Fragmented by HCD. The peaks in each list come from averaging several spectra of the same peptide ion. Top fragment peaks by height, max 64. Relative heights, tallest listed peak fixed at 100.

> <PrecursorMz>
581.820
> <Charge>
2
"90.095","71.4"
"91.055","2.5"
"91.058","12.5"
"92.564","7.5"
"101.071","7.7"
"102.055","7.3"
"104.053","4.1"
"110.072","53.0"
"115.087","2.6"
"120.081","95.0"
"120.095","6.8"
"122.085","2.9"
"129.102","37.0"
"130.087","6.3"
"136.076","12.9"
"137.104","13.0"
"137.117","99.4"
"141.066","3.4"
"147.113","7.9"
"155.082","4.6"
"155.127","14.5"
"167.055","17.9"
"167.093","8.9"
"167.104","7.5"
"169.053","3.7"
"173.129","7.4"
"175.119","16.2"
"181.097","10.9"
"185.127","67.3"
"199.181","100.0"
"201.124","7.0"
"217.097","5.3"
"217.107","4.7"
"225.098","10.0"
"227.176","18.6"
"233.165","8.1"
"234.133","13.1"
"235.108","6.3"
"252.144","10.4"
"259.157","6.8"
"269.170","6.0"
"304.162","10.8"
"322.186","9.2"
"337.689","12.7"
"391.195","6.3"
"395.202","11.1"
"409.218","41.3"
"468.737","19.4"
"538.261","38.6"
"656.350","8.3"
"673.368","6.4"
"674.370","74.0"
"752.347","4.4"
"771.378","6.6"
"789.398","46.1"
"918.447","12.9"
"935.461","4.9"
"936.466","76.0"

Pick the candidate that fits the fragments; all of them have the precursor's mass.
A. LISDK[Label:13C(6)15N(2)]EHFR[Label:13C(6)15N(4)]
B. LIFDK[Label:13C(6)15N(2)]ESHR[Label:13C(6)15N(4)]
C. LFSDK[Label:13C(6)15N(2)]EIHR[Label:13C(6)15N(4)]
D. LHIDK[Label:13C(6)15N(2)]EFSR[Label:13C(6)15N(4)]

It is B, LIFDK[Label:13C(6)15N(2)]ESHR[Label:13C(6)15N(4)]. A count of matched b and y ions gives 4 for A, 11 for B, 2 for C and 1 for D.

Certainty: 0.99
Peak labels: 102.055 = immonium E | 110.072 = immonium H | 120.081 = immonium F | 185.127 = y1 | 199.181 = a2 | 225.098 = int SH | 227.176 = b2 | 252.144 = int DK[Label:13C(6)15N(2)] | 322.186 = y2 | 337.689 = y5++ | 395.202 = y6++ | 409.218 = y3 | 468.737 = y7++ | 538.261 = y4 | 674.370 = y5 | 789.398 = y6 | 918.447 = y7-H2O | 936.466 = y7